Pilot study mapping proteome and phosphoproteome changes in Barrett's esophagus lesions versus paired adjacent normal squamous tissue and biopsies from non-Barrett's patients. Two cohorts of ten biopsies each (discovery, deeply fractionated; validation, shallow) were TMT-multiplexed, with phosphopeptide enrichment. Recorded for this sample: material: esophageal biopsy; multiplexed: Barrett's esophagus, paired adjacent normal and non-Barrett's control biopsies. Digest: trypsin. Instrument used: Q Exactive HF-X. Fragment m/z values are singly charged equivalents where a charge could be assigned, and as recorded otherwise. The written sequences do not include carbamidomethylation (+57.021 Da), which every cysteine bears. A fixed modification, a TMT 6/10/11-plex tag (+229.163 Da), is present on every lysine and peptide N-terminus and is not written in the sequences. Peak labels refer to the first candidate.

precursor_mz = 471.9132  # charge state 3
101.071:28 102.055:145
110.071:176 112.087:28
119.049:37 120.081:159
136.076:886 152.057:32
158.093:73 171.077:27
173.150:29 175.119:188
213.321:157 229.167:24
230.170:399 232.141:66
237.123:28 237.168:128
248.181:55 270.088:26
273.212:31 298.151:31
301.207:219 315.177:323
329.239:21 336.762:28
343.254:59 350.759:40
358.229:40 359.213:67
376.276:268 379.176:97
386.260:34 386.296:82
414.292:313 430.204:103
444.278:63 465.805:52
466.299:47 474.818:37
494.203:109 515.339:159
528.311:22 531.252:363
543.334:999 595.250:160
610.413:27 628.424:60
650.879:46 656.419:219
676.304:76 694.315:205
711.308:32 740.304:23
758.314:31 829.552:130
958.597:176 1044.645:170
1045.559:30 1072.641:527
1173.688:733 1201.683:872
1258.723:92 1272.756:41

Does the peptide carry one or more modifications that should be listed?
Yes, specifically oxidation on M8.

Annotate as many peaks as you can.
- Imm-E, 102.06
- Imm-R-NH3, 112.09
- Imm-Y, 136.08
- y1-NH3, 158.09
- y1, 175.12
- tag ion, 230.17
- y2, 232.14
- a1, 273.21
- b1, 301.21
- y3-CH4SO, 315.18
- y3, 379.18
- a2, 386.30
- b2, 414.29
- y4-CH4SO, 430.20
- y4, 494.20
- a3, 515.34
- y5-CH4SO, 531.25
- b3, 543.33
- y5, 595.25
- a4, 628.42
- b4, 656.42
- y6-CH4SO, 694.32
- y6-H2O, 740.30
- y6, 758.31

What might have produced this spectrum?
AIEIYTDM(+15.99)GR
Probability correct: 99%

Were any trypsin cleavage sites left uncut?
No missed cleavages.

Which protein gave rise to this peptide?
Alpha-soluble NSF attachment protein (NAPA, P54920), residues 107 to 116.